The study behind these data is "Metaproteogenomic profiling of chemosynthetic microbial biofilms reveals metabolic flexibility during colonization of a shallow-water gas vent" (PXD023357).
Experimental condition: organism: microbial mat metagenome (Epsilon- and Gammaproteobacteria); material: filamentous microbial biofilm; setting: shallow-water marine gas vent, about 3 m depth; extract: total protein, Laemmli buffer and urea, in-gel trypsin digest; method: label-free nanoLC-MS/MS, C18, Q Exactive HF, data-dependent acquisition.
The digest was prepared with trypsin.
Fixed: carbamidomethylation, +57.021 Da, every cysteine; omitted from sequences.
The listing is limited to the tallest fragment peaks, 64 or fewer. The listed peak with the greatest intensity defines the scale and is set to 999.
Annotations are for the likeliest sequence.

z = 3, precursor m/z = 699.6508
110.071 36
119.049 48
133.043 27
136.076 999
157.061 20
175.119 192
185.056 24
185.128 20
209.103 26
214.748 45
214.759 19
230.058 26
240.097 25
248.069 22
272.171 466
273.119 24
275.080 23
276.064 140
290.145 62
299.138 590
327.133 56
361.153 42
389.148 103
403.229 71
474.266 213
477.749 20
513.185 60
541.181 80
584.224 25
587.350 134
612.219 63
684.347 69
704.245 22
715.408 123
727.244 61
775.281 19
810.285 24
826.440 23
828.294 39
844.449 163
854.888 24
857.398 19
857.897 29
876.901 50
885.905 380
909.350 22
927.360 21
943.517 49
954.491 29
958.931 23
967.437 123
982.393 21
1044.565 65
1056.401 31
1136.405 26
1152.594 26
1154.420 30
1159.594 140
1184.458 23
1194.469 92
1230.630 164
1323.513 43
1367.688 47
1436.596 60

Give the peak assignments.
110.071 (imm(H)) | 133.043 (imm(C(cam))) | 136.076 (imm(Y)) | 175.119 (y(1)) | 185.128 (int(LA)) | 209.103 (int(HA)) | 273.119 (y(2)-17) | 275.080 (int(GGC)) | 290.145 (y(2)) | 299.138 (a(2)) | 327.133 (b(2)) | 403.229 (y(3)) | 474.266 (y(4)) | 587.350 (y(5)) | 684.347 (y(12)^2) | 715.408 (y(6)) | 826.440 (y(7)-18) | 844.449 (y(7)) | 857.398 (y(15)^2) | 857.897 (y(15)^2+i) | 876.901 (y(16)-18^2) | 885.905 (y(16)^2) | 943.517 (y(8)) | 958.931 (y(17)-17^2) | 967.437 (y(17)^2) | 1044.565 (y(9)) | 1136.405 (b(10)-18) | 1154.420 (b(10)) | 1159.594 (y(10)) | 1230.630 (y(11)) | 1367.688 (y(12))

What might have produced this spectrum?
YYGGCEHADTVEQLAIDR (confident)

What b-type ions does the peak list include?
b2 and b10.

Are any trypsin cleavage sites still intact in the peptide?
No.

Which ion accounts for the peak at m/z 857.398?
The peak at m/z 857.398 is the ion y(15)^2, which here means the last 15 residues (GCEHADTVEQLAIDR), charge 2+.

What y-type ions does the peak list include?
y1, y2, y3, y4, y5, y6, y7, y8, y9, y10, y11, y12, y15, y16 and y17.